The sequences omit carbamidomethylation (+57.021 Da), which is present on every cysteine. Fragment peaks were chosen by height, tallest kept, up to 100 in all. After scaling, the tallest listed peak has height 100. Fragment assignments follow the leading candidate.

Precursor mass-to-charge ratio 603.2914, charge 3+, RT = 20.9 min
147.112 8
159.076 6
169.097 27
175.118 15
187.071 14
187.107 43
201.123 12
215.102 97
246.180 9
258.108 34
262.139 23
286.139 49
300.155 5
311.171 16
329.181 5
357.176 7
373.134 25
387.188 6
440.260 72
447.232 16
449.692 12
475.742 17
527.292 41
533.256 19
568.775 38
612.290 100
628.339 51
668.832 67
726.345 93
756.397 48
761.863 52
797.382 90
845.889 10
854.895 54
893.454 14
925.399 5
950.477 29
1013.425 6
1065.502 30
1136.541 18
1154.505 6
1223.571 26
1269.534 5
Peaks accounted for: 175.118 is y1 +R | 440.260 is y4 +PPA | 527.292 is y5 +S | 628.339 is y6 +T | 756.397 is y7 +Q | 893.454 is y8 +H | 447.232 is y8^2 | 950.477 is y9 +G | 475.742 is y9^2 | 1065.502 is y10 +D | 533.256 is y10^2 | 1136.541 is y11 +A | 568.775 is y11^2 | 1223.571 is y12 +S | 612.290 is y12^2 | 668.832 is y13^2 +L | 726.345 is y14^2 +D | 761.863 is y15^2 +A | 797.382 is y16^2 +A | 854.895 is y17^2 +D | 215.102 is b2 +VD | 286.139 is b3 +A | 357.176 is b4 +A | 845.889 is y17-18^2 | 187.107 is a2 | 329.181 is a4 | 159.076 is internal SA | 169.097 is internal PA | 187.071 is internal DA | 201.123 is internal LS | 258.108 is internal DAA | 300.155 is internal ADL | 373.134 is internal DAAD | 387.188 is internal ADLS
Suggested sequence: VDAADLSADGHQTSPPAR
Estimated confidence: secure
Monoisotopic mass: 1806.8497 Da
Precursor error: +1.5 ppm
Share of listed intensity explained: 93%
Bond coverage: 15 of 17
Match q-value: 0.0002
Protein's organism: Mycolicibacterium smegmatis

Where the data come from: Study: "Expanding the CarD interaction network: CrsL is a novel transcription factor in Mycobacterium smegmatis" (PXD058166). The sample originates from Mycolicibacterium smegmatis. Sample details: material: cells; genotype: CarD-FLAG; treatment: anhydrotetracycline induction; dose: 1 ng/mL anhydrotetracycline; time: exponential phase (6 h); medium: Middlebrook 7H9 with 0.2% glycerol and 0.05% Tween 80; extract: anti-FLAG immunoprecipitation eluate. Proteolysis: trypsin. Run on Orbitrap Fusion Lumos, fragmented with HCD.